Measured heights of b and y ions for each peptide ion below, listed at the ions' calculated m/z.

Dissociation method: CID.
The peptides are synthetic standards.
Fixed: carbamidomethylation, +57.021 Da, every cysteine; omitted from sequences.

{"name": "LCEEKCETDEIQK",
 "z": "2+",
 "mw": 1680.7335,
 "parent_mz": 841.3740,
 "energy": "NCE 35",
 "ms2": [[274.122, 14, "b2"], [275.171, 8, "y2"], [367.190, 1, "y6 2+"], [388.255, 15, "y3"], [403.165, 14, "b3"], [410.670, 1, "b6 2+"], [475.191, 1, "b7 2+"], [517.298, 60, "y4"], [525.715, 1, "b8 2+"], [532.207, 21, "b4"], [575.774, 6, "y9 2+"], [583.229, 6, "b9 2+"], [632.325, 17, "y5"], [640.295, 9, "y10 2+"], [647.750, 19, "b10 2+"], [660.302, 10, "b5"], [704.292, 4, "b11 2+"], [704.817, 15, "y11 2+"], [733.373, 33, "y6"], [768.321, 6, "b12 2+"], [784.832, 49, "y12 2+"], [820.333, 18, "b6"], [862.415, 22, "y7"], [949.375, 24, "b7"], [1022.446, 100, "y8"], [1050.423, 15, "b8"], [1150.541, 51, "y9"], [1165.450, 82, "b9"], [1279.583, 30, "y10"], [1294.493, 35, "b10"], [1407.577, 49, "b11"], [1408.626, 46, "y11"], [1535.635, 17, "b12"], [1568.657, 1, "y12"]]}

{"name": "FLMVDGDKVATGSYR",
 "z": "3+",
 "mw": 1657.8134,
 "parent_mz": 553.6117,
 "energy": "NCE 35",
 "ms2": [[175.119, 1, "y1"], [213.111, 1, "y3 2+"], [241.622, 1, "y4 2+"], [261.160, 14, "b2"], [292.145, 2, "y5 2+"], [327.664, 3, "y6 2+"], [338.182, 1, "y2"], [377.198, 1, "y7 2+"], [392.200, 6, "b3"], [425.214, 2, "y3"], [441.246, 1, "y8 2+"], [453.723, 1, "b8 2+"], [482.236, 8, "y4"], [491.269, 5, "b4"], [498.759, 1, "y9 2+"], [503.257, 5, "b9 2+"], [527.270, 5, "y10 2+"], [538.776, 7, "b10 2+"], [583.283, 11, "y5"], [584.783, 15, "y11 2+"], [589.300, 4, "b11 2+"], [606.296, 3, "b5"], [617.810, 1, "b12 2+"], [634.318, 27, "y12 2+"], [654.321, 9, "y6"], [661.326, 1, "b13 2+"], [663.317, 1, "b6"], [699.838, 100, "y13 2+"], [742.858, 1, "b14 2+"], [753.389, 1, "y7"], [756.380, 8, "y14 2+"], [778.344, 1, "b7"], [881.484, 1, "y8"], [906.439, 3, "b8"], [1005.507, 3, "b9"], [1053.532, 1, "y10"], [1076.544, 1, "b10"], [1168.559, 1, "y11"], [1177.592, 1, "b11"]]}

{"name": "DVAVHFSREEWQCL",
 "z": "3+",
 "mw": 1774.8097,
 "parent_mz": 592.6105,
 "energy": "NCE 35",
 "ms2": [[215.103, 4, "b2"], [286.140, 1, "b3"], [292.133, 16, "y2"], [335.171, 1, "b6 2+"], [385.208, 1, "b4"], [420.191, 4, "y3"], [456.738, 2, "b8 2+"], [521.259, 4, "b9 2+"], [522.267, 1, "b5"], [554.248, 7, "y8 2+"], [585.781, 1, "b10 2+"], [606.270, 2, "y4"], [627.782, 1, "y9 2+"], [669.336, 1, "b6"], [678.820, 23, "b11 2+"], [696.312, 6, "y10 2+"], [735.313, 1, "y5"], [742.849, 56, "b12 2+"], [745.846, 2, "y11 2+"], [756.367, 2, "b7"], [781.364, 24, "y12 2+"], [822.865, 100, "b13 2+"], [830.899, 1, "y13 2+"], [864.356, 3, "y6"], [912.469, 1, "b8"], [1020.457, 1, "y7"], [1041.511, 1, "b9"], [1107.489, 1, "y8"], [1170.554, 1, "b10"], [1356.633, 1, "b11"], [1391.616, 1, "y10"], [1484.692, 1, "b12"]]}

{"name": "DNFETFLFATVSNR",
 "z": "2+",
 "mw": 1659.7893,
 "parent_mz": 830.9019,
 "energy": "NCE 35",
 "ms2": [[289.162, 8, "y2"], [376.194, 30, "y3"], [377.146, 8, "b3"], [454.253, 2, "y8 2+"], [475.262, 33, "y4"], [506.188, 4, "b4"], [576.310, 75, "y5"], [578.311, 5, "y10 2+"], [607.236, 13, "b5"], [642.833, 3, "y11 2+"], [647.347, 100, "y6"], [716.367, 17, "y12 2+"], [754.304, 17, "b6"], [773.388, 10, "y13 2+"], [794.416, 76, "y7"], [867.388, 25, "b7"], [907.500, 39, "y8"], [1014.457, 47, "b8"], [1054.568, 24, "y9"], [1085.494, 55, "b9"], [1155.616, 17, "y10"], [1186.542, 20, "b10"], [1284.658, 8, "y11"], [1285.610, 8, "b11"], [1372.642, 20, "b12"], [1431.727, 6, "y12"], [1486.685, 5, "b13"]]}

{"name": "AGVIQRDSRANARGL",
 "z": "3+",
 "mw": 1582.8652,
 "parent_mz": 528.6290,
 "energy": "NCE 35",
 "ms2": [[173.116, 1, "y3 2+"], [189.123, 1, "y2"], [228.134, 1, "b3"], [265.656, 1, "y5 2+"], [301.174, 1, "y6 2+"], [313.193, 1, "b6 2+"], [341.218, 1, "b4"], [345.224, 1, "y3"], [370.706, 1, "b7 2+"], [379.225, 1, "y7 2+"], [414.222, 2, "b8 2+"], [416.262, 1, "y4"], [422.741, 100, "y8 2+"], [469.277, 1, "b5"], [492.273, 1, "b9 2+"], [530.305, 1, "y5"], [558.305, 1, "y10 2+"], [584.813, 1, "b11 2+"], [601.342, 2, "y6"], [620.331, 1, "b12 2+"], [622.334, 1, "y11 2+"], [625.378, 1, "b6"], [678.876, 1, "y12 2+"], [698.382, 1, "b13 2+"], [726.893, 1, "b14 2+"], [728.411, 1, "y13 2+"], [740.405, 37, "b7"], [756.921, 1, "y14 2+"], [757.443, 1, "y7"], [827.437, 1, "b8"], [844.475, 1, "y8"], [959.502, 1, "y9"]]}

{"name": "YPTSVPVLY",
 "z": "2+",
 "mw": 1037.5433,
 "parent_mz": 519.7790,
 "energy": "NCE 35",
 "ms2": [[182.081, 51, "y1"], [261.123, 4, "b2"], [295.165, 17, "y2"], [362.171, 5, "b3"], [394.234, 1, "y3"], [449.203, 5, "b4"], [491.286, 92, "y4"], [548.271, 27, "b5"], [645.324, 1, "b6"], [677.387, 1, "y6"], [744.393, 20, "b7"], [778.435, 5, "y7"], [857.477, 100, "b8"], [875.487, 3, "y8"]]}

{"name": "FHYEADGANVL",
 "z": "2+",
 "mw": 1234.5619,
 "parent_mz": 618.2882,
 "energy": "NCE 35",
 "ms2": [[231.170, 2, "y2"], [285.135, 1, "b2"], [345.213, 1, "y3"], [416.250, 1, "y4"], [446.185, 1, "b8 2+"], [448.198, 1, "b3"], [473.272, 1, "y5"], [503.207, 17, "b9 2+"], [552.741, 100, "b10 2+"], [577.241, 2, "b4"], [588.299, 2, "y6"], [648.278, 3, "b5"], [659.336, 1, "y7"], [763.305, 4, "b6"], [788.378, 1, "y8"], [820.326, 1, "b7"], [891.363, 5, "b8"], [951.442, 1, "y9"], [1005.406, 17, "b9"], [1088.501, 1, "y10"], [1104.474, 3, "b10"]]}

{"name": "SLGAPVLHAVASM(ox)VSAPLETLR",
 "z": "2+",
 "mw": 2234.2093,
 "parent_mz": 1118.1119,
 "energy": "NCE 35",
 "ms2": [[389.251, 11, "y3"], [518.293, 8, "y4"], [525.303, 1, "b6"], [552.314, 2, "b12 2+"], [610.321, 2, "y11 2+"], [631.377, 3, "y5"], [638.387, 7, "b7"], [675.366, 2, "b14 2+"], [695.374, 3, "y13 2+"], [728.430, 100, "y6"], [775.446, 40, "b8"], [799.422, 51, "y15 2+"], [799.467, 51, "y7"], [846.483, 53, "b9"], [855.964, 6, "y16 2+"], [859.469, 1, "b18 2+"], [886.499, 71, "y8"], [905.498, 4, "y17 2+"], [923.990, 3, "b19 2+"], [945.552, 64, "b10"], [954.025, 54, "y18 2+"], [974.514, 3, "b20 2+"], [985.568, 40, "y9"], [989.543, 9, "y19 2+"], [1016.589, 47, "b11"], [1018.054, 36, "y20 2+"], [1031.056, 1, "b21 2+"], [1074.596, 10, "y21 2+"], [1103.621, 16, "b12"], [1132.603, 12, "y10"], [1219.635, 58, "y11"], [1250.656, 13, "b13"], [1290.672, 73, "y12"], [1349.725, 26, "b14"], [1389.741, 60, "y13"], [1436.757, 22, "b15"], [1460.778, 79, "y14"], [1507.794, 58, "b16"], [1597.837, 55, "y15"], [1604.846, 2, "b17"], [1710.921, 13, "y16"], [1717.931, 6, "b18"], [1809.989, 2, "y17"], [1846.973, 14, "b19"], [1907.042, 13, "y18"], [1948.021, 1, "b20"]]}

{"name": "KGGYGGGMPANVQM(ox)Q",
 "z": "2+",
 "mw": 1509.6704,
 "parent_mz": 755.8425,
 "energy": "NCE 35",
 "ms2": [[243.145, 1, "b3"], [289.140, 1, "b7 2+"], [294.112, 11, "y2"], [403.187, 1, "b9 2+"], [406.208, 3, "b4"], [422.170, 12, "y3"], [463.230, 2, "b5"], [520.251, 2, "b6"], [521.239, 5, "y4"], [545.261, 1, "b12 2+"], [577.273, 4, "b7"], [609.290, 6, "b13 2+"], [635.282, 10, "y5"], [682.808, 35, "b14 2+"], [706.319, 6, "y6"], [708.313, 100, "b8"], [803.372, 89, "y7"], [805.366, 3, "b9"], [876.403, 19, "b10"], [934.412, 3, "y8"], [990.446, 14, "b11"], [991.434, 7, "y9"], [1048.455, 3, "y10"], [1089.515, 40, "b12"], [1105.476, 5, "y11"], [1217.573, 27, "b13"], [1268.540, 2, "y12"], [1325.561, 1, "y13"], [1364.609, 5, "b14"], [1382.583, 1, "y14"]]}

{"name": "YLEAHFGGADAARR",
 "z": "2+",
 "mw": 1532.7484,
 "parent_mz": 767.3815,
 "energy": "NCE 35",
 "ms2": [[277.155, 4, "b2"], [331.220, 2, "y2"], [387.204, 1, "y8 2+"], [402.257, 1, "y3"], [406.197, 5, "b3"], [438.206, 1, "b8 2+"], [460.738, 4, "y9 2+"], [473.294, 67, "y4"], [477.234, 3, "b4"], [529.268, 15, "y10 2+"], [531.238, 1, "b10 2+"], [564.786, 88, "y11 2+"], [588.321, 5, "y5"], [602.275, 3, "b12 2+"], [614.293, 21, "b5"], [629.308, 12, "y12 2+"], [659.358, 3, "y6"], [680.326, 4, "b13 2+"], [685.850, 4, "y13 2+"], [716.380, 6, "y7"], [761.362, 12, "b6"], [773.401, 2, "y8"], [818.383, 7, "b7"], [875.405, 5, "b8"], [920.470, 11, "y9"], [946.442, 10, "b9"], [1057.529, 4, "y10"], [1061.469, 100, "b10"], [1128.566, 2, "y11"], [1132.506, 3, "b11"], [1203.543, 4, "b12"], [1257.608, 1, "y12"], [1359.644, 28, "b13"], [1370.692, 1, "y13"]]}

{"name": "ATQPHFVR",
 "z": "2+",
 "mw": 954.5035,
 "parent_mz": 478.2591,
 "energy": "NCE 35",
 "ms2": [[173.092, 2, "b2"], [175.119, 2, "y1"], [268.135, 1, "b5 2+"], [274.187, 3, "y2"], [279.661, 3, "y4 2+"], [301.151, 3, "b3"], [328.187, 7, "y5 2+"], [391.203, 1, "b7 2+"], [392.217, 9, "y6 2+"], [398.203, 1, "b4"], [421.256, 7, "y3"], [442.741, 7, "y7 2+"], [535.262, 4, "b5"], [558.315, 4, "y4"], [655.367, 100, "y5"], [682.331, 2, "b6"], [781.399, 4, "b7"], [783.426, 8, "y6"], [884.474, 1, "y7"]]}